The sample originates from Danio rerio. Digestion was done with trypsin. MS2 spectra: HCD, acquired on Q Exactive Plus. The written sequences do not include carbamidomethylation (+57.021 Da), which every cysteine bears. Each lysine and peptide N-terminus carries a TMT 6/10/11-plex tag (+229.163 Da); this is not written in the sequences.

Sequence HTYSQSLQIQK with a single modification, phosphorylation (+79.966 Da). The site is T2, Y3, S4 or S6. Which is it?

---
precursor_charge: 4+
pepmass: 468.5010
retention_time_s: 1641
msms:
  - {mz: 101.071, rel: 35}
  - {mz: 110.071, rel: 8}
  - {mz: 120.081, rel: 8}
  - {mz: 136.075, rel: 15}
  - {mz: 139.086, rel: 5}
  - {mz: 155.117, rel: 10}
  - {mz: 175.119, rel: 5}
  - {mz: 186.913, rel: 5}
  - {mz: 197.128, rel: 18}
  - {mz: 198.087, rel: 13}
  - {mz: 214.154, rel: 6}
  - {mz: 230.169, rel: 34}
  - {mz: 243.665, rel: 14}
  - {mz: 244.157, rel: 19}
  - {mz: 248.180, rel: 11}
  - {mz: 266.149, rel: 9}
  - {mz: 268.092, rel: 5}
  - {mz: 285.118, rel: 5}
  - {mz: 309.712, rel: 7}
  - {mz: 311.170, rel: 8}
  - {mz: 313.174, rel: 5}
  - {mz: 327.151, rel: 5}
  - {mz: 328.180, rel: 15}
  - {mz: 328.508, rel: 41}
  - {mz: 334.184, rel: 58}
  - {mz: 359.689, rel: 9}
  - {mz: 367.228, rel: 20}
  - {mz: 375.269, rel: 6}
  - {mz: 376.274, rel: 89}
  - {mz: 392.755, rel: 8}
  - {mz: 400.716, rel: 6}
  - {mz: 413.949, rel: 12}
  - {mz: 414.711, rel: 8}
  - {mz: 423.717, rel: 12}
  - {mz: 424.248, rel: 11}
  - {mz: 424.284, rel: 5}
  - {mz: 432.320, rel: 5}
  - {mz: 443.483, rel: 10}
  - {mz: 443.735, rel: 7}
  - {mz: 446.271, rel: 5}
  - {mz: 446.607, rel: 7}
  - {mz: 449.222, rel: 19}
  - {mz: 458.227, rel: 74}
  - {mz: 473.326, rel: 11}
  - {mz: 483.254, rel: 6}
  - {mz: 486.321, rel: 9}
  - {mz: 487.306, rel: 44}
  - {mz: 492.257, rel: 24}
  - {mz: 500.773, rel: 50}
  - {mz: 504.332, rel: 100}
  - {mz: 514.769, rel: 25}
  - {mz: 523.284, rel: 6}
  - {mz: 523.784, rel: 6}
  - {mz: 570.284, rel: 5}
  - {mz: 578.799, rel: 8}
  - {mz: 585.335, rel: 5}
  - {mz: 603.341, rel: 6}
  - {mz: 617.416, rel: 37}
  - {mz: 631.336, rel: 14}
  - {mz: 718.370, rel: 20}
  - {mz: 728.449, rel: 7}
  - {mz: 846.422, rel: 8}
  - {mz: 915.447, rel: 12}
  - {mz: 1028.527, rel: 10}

So it is S6: HTYSQS[Phospho]LQIQK. A fit to b(4)^2+ at 359.689, b(5)^2+ at 423.717 and b(4) at 718.370 is obtained with S6 and not with S4. Supporting ion data: b(5)^2+ at 423.717, b(3) at 631.336 and b(4) at 718.370. Fit: S6, not Y3. For b(5)^2+ at 423.717, b(3) at 631.336 and b(4) at 718.370, S6 gives a match and placement on T2 gives none.

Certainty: 0.99
Peaks accounted for: 376.274 = y(1), 504.332 = y(2), 617.416 = y(3), 367.228 = b(1), 631.336 = b(3), 718.370 = b(4), 359.689 = b(4)^2+, 846.422 = b(5), 423.717 = b(5)^2+, 486.321 = y(2)-H2O, 487.306 = y(2)-NH3, 244.157 = y(2)-NH3^2+, 728.449 = y(4)-NH3, 414.711 = b(5)-H2O^2+, 915.447 = b(6)-H3PO4, 458.227 = b(6)-H3PO4^2+, 1028.527 = b(7)-H3PO4, 514.769 = b(7)-H3PO4^2+, 578.799 = b(8)-H3PO4^2+, 603.341 = a(3), 101.071 = imm. Q, 110.071 = imm. H, 136.075 = imm. Y, 230.169 = whole tag